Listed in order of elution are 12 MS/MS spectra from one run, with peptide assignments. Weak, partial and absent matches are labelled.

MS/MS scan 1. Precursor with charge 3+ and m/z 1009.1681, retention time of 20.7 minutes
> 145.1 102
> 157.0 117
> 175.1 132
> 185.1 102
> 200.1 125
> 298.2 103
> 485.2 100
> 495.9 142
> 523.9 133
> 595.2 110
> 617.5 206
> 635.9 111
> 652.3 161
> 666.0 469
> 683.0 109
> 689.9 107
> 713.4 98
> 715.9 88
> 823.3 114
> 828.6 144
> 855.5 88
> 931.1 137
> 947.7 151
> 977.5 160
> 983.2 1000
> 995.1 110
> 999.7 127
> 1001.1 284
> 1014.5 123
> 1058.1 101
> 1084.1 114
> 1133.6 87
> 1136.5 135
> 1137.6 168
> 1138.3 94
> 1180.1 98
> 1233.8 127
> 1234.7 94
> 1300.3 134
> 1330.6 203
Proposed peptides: {"ALIESLN(+0.98)QKPQTAGDQPPPTDTTHATHR": "low, 50%", "ALIESLNQ(+0.98)KPQTAGDQPPPTDTTHATHR": "very low, 30%"}
Same sequence; the site is what is uncertain.
Observed mass: 3024.482 Da
Ions assigned, taking the likeliest candidate: 175.1 y1+, 185.1 b2+, 298.2 b3+, 617.5 y11++, 666.0 y12++, 823.3 y7+, 947.7 y26+++, 1014.5 y19++, 1133.6 y21-H2O++, 1136.5 y10+, 1300.3 y24++, 1330.6 y12+

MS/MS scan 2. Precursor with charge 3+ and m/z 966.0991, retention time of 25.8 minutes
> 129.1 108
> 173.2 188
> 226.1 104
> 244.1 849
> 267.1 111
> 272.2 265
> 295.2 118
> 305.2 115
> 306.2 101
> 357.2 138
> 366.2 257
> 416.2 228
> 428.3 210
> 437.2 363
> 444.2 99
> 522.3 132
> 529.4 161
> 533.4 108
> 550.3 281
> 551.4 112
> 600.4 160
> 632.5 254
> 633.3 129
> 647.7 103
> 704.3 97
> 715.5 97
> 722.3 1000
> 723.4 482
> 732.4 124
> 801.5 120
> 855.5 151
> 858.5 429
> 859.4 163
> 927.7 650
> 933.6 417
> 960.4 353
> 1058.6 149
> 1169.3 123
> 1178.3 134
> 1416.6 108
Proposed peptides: {"SLSSS(+79.97)PVKKANDGEGGDEEAGTEEAVPR": "very low, 35%", "S(+79.97)LSSSPVKKANDGEGGDEEAGTEEAVPR": "very low, 20%", "SLSS(+79.97)SPVKKANDGEGGDEEAGTEEAVPR": "very low, 15%", "SLS(+79.97)SSPVKKANDGEGGDEEAGTEEAVPR": "very low, 15%"}
Same sequence; the site is what is uncertain.
Protein: Cdc42 effector protein 4 (CDC42EP4, Q9H3Q1)
Protein's organism: Homo sapiens
Observed mass: 2895.275 Da
Ions assigned, taking the likeliest candidate: 173.2 a2+, 272.2 y2+, 357.2 b4-H2O+, 444.2 b5-H3PO4+, 533.4 b10++, 647.7 b12++ or b20-H3PO4+++, 801.5 y7+, 855.5 b17++, 858.5 y8+, 933.6 parent-H3PO4+++, 960.4 parent-H2O+++, 1058.6 y10+, 1169.3 y23-H2O++, 1178.3 y23++, 1416.6 y14+

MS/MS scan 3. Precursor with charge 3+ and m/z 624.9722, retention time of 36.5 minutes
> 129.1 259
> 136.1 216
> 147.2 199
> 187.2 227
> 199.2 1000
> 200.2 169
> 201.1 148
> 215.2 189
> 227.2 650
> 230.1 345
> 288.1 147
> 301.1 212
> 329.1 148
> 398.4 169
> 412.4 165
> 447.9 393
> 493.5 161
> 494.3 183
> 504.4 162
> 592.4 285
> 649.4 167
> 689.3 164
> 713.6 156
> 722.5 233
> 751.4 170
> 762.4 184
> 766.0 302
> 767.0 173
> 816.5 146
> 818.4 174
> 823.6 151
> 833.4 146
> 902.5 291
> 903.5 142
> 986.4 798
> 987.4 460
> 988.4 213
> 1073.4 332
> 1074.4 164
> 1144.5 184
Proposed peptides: {"LIITSAEASPAECCQHAK at M+1": "high, 90%"}
Protein: GTPase-activating protein and VPS9 domain-containing protein 1 (GAPVD1, Q14C86)
Protein's organism: Homo sapiens
Observed mass: 1871.895 Da (M+1 peak)
Ions assigned: 129.1 y1-H2O+, 147.2 y1+, 199.2 a2+, 227.2 b2+, 592.4 b12++, 689.3 y6+, 818.4 y7+, 823.6 y16++, 986.4 y9+, 987.4 y9+ 13C, 1073.4 y10+, 1074.4 y10+ 13C, 1144.5 y11+

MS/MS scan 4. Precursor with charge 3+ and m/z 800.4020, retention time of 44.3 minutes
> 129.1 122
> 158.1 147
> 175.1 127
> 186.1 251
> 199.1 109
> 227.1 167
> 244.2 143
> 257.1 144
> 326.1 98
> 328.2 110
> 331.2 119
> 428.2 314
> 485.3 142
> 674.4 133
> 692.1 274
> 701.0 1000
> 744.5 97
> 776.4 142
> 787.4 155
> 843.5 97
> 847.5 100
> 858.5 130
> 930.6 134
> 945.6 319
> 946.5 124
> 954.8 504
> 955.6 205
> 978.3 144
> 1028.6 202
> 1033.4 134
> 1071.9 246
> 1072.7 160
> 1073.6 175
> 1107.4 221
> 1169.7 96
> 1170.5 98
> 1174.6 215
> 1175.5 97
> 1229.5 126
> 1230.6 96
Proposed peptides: {"NAASFPLRSPQPVCSPAGSEGTPK at M+1": "high, 90%"}
Protein: Nipped-B-like protein (NIPBL, Q6KC79)
Protein's organism: Homo sapiens
Observed mass: 2398.184 Da (M+1 peak)
Ions assigned: 129.1 y1-H2O+ or b3++, 158.1 a2+, 186.1 b2+, 227.1 y2-NH3+, 244.2 y2+, 257.1 b3+, 326.1 b4-H2O+, 328.2 y3-NH3+, 674.4 b13-H2O++, 843.5 y9+, 930.6 y10+, 945.6 y19-H2O++, 954.8 y19++, 1033.4 y11+, 1071.9 y21++, 1107.4 y22++, 1169.7 b11+, 1229.5 y13+, 1230.6 y13+ 13C

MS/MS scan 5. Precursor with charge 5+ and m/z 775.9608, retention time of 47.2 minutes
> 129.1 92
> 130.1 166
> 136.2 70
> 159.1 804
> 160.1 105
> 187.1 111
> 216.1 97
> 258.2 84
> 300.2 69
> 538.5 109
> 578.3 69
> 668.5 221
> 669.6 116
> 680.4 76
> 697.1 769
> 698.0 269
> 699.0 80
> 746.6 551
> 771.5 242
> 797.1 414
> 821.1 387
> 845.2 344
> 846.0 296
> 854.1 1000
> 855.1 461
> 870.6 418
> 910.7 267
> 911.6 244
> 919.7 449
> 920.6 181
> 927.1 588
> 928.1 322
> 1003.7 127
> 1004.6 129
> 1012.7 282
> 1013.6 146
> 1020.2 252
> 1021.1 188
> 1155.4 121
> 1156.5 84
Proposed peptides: no reliable match
Observed mass: 3874.768 Da

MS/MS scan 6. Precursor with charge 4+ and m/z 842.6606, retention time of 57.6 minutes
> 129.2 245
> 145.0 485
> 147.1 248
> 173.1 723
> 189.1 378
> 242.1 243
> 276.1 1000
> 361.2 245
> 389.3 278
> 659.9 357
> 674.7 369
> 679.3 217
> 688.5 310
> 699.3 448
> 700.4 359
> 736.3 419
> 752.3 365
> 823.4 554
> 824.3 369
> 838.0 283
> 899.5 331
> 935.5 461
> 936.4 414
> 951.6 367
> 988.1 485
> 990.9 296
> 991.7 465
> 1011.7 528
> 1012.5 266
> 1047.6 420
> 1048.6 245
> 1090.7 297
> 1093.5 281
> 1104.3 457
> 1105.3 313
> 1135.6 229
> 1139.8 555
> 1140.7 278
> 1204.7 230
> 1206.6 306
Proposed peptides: {"TACIQSENNGAALLSAHVGHSVAAQISNNMTEK at M+1": "high, 85%"}
Protein: Rab3 GTPase-activating protein non-catalytic subunit (RAB3GAP2, Q9H2M9)
Protein's organism: Homo sapiens
Observed mass: 3366.613 Da (M+1 peak)
Ions assigned: 129.2 y1-H2O+, 145.0 a2+, 147.1 y1+, 173.1 b2+, 189.1 y3++, 276.1 y2+ or b3+, 361.2 a4+, 389.3 b4+, 736.3 y6+, 823.4 y7+, 824.3 y7+ 13C, 838.0 parent-H2O++++, 936.4 y8+, 988.1 b20++, 990.9 y19++, 1047.6 y20++, 1104.3 y21++, 1135.6 y10+, 1139.8 y22++, 1206.6 y11+

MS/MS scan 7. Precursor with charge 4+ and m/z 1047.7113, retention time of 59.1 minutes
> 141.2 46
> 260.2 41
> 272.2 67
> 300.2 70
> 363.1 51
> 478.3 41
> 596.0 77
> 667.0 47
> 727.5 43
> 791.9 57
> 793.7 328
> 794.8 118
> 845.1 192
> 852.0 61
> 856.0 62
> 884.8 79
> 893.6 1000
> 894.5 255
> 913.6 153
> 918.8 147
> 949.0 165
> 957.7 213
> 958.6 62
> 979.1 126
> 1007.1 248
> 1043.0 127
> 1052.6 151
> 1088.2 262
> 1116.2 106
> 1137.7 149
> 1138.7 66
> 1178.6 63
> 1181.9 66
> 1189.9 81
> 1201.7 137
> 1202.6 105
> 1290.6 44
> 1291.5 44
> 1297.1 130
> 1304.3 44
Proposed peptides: {"LWEQSGHWEHYQEDMFAVQPPGSDRPPSSQSDDSTR at M+1": "moderate, 80%", "LWEQSGHWEHYQEDMFAVQ(+0.98)PPGSDRPPSSQSDDSTR": "very low, 5%"}
Either deamidation, or the instrument picked a heavier isotope.
Protein: Threonine--tRNA ligase, mitochondrial (TARS2, Q9BW92)
Protein's organism: Homo sapiens
Observed mass: 4186.816 Da (M+1 peak)
Ions assigned, taking the likeliest candidate: 272.2 a2+, 300.2 b2+, 363.1 y3+, 478.3 y4+, 667.0 y12++, 727.5 b11++, 845.1 y16++, 856.0 b13++, 893.6 y17++, 913.6 b14++, 957.7 y18++, 979.1 b15++, 1007.1 y19++, 1052.6 b16++, 1088.2 b17++, 1116.2 y21++, 1137.7 b18++, 1201.7 b19++, 1290.6 b10+, 1291.5 b10+ 13C

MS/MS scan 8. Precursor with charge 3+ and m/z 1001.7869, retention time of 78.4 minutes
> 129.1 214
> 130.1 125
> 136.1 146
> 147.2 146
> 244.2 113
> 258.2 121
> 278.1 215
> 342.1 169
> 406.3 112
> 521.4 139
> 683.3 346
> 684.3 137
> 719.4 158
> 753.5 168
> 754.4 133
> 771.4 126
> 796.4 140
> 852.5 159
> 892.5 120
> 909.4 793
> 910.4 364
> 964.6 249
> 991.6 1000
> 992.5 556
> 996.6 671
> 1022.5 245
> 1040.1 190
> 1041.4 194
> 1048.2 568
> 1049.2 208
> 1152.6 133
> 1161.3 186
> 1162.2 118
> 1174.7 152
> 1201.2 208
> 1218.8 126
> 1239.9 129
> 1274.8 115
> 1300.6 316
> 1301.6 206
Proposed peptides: {"NARPEDLMNMQHCNLLCLPE[-18.0106]NYQM[+15.9949]K": "very low, 30%"}
Observed mass: 3002.339 Da
Ions assigned: 129.1 y1-H2O+, 136.1 Y immonium, 147.2 y1+, 342.1 b3+ or b6++, 521.4 b9++, 683.3 b6+, 684.3 b6+ 13C, 719.4 b12++, 796.4 b7+, 852.5 y14++, 909.4 b8-H2O+, 910.4 b8-H2O+ 13C, 1040.1 b18-H2O++, 1041.4 b9+, 1161.3 y19++, 1201.2 b21-H2O++, 1218.8 y20++, 1300.6 b11+, 1301.6 b11+ 13C

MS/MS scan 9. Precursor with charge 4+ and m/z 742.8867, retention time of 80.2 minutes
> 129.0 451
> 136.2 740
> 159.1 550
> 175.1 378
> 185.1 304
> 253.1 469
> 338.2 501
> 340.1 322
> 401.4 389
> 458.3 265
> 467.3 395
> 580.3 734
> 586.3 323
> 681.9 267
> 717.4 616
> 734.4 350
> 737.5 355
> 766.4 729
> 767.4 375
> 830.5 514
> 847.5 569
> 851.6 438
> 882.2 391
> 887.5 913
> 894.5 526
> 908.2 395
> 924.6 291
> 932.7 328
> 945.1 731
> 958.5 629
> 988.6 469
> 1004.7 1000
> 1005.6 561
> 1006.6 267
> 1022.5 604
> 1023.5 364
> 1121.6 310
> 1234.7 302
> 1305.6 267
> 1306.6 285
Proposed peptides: {"QANKEYLLGSTAEEKAIVQQWLEYR at M+1": "very high, 99%"}
Protein: Eukaryotic translation elongation factor 1 epsilon-1 (EEF1E1, O43324)
Protein's organism: Homo sapiens
Observed mass: 2967.518 Da (M+1 peak)
Residues whose order the peaks leave open: Q1-Y6, G9-S10, A12-K15
Ions assigned: 136.2 Y immonium, 159.1 W immonium, 175.1 y1+, 338.2 y2+, 467.3 y3+, 580.3 y4+, 717.4 y11++ or b6-NH3+, 734.4 b6+, 766.4 y5+, 767.4 y5+ 13C, 830.5 b7-NH3+, 847.5 b7+, 882.2 y14++, 894.5 y6+, 932.7 y15++, 1004.7 y17++, 1022.5 y7+, 1023.5 y7+ 13C, 1121.6 y8+, 1234.7 y9+, 1305.6 y10+, 1306.6 b23-H2O++

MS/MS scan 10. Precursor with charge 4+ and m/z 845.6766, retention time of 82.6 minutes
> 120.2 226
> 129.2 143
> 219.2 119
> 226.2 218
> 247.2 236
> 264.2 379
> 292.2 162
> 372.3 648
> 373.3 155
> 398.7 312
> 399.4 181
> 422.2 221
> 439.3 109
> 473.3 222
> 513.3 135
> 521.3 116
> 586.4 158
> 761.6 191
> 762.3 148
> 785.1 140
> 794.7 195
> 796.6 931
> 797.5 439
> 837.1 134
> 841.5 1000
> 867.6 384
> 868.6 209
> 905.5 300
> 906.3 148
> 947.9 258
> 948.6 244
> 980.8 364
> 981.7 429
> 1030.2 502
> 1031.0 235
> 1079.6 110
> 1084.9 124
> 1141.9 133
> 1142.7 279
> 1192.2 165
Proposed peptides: {"QYFVQWCADRN[+0.9840]FTKPQDGDVIAPLITPQK": "very low, 30%", "QYFVQWCADRNFTKPQ[+0.9840]DGDVIAPLITPQK": "very low, 15%", "QYFVQ[+0.9840]WCADRNFTKPQDGDVIAPLITPQK": "very low, 15%", "QYFVQWCADR[+0.9840]NFTKPQDGDVIAPLITPQK": "very low, 10%"}
Same sequence; the site is what is uncertain.
Observed mass: 3378.677 Da
Ions assigned, taking the likeliest candidate: 120.2 F immonium, 129.2 y1-H2O+, 264.2 a2+, 292.2 b2+, 372.3 y3+, 373.3 y3+ 13C, 398.7 y7++, 422.2 b3-NH3+, 439.3 b3+, 473.3 y4+, 521.3 b4-NH3+, 586.4 y5+, 796.6 y7+, 797.5 y7+ 13C, 841.5 parent-H2O++++, 867.6 y8+, 868.6 y8+ 13C, 905.5 y24+++, 948.6 y25+++, 980.8 y9+

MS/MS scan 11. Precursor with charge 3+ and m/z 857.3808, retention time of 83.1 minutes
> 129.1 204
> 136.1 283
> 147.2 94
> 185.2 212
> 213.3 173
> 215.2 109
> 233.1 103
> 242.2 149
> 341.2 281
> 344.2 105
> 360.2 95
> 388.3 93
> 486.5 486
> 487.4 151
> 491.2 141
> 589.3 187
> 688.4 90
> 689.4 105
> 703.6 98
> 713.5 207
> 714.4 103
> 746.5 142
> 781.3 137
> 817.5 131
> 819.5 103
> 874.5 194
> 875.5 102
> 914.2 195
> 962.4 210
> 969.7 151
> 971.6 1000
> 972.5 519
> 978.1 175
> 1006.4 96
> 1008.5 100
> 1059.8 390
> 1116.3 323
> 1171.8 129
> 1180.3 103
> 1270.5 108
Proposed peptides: no reliable match
Observed mass: 2569.121 Da

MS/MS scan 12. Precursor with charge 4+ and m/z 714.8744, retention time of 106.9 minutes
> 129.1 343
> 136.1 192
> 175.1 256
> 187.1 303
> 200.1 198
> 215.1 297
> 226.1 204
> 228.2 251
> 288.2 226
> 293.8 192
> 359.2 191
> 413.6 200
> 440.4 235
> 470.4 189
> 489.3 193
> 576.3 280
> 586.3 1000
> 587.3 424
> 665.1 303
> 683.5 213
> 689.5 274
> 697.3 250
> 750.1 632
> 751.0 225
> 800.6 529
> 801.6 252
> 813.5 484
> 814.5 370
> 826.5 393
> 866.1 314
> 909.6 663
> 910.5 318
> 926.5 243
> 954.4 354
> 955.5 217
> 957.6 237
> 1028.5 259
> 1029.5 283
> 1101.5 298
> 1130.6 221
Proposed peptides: {"MPQLKPETISMTGLNLFQHLCNLAR at M+1": "high, 90%"}
Protein: Ubiquitin carboxyl-terminal hydrolase 34 (USP34, Q70CQ2)
Protein's organism: Homo sapiens
Observed mass: 2855.468 Da (M+1 peak)
Ions assigned: 175.1 y1+, 228.2 y2-H2O+, 359.2 y3+, 470.4 b4+, 576.3 y5+, 665.1 y11++, 689.5 y6+, 750.1 y13++, 800.6 y14++, 826.5 y7+, 866.1 y15++, 909.6 y16++, 954.4 y8+, 955.5 y8+ 13C, 1101.5 y9+

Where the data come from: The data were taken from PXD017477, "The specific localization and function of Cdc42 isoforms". The material is from Homo sapiens. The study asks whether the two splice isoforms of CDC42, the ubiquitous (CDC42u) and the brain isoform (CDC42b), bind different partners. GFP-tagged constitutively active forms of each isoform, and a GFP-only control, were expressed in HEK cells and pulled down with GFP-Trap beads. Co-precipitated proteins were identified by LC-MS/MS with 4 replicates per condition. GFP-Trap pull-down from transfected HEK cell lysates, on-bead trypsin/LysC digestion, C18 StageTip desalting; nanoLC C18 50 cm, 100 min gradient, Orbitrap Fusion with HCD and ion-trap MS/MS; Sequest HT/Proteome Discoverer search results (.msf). The digestion used trypsin. Precursors were fragmented using HCD; instrument: Orbitrap Fusion. Low-resolution MS/MS; allow 0.5 m/z on fragment masses.